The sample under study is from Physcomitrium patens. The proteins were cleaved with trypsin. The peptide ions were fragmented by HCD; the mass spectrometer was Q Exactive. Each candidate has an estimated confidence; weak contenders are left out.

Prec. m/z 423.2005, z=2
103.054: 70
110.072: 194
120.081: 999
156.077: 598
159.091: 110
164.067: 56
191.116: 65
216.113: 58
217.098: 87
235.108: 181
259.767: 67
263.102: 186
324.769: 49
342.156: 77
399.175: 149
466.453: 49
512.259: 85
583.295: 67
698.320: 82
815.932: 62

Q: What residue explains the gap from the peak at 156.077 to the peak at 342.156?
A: The two peaks differ by 186.079; this matches tryptophan (W), residue mass 186.079.

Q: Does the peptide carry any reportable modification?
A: Nope.

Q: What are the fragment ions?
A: 156.077 (y1), 342.156 (y2), 399.175 (y3), 512.259 (y4), 583.295 (y5), 698.320 (y6), 263.102 (b2), 235.108 (a2), 110.072 (imm(H)), 120.081 (imm(F)), 159.091 (imm(W))

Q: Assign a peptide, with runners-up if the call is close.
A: FDALGWH (99%)

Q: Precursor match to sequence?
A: We calculate m/z 423.2007, so the error is -0.4 ppm.

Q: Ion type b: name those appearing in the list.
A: b2.

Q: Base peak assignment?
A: m/z 120.081 represents imm(F), namely the immonium ion of phenylalanine.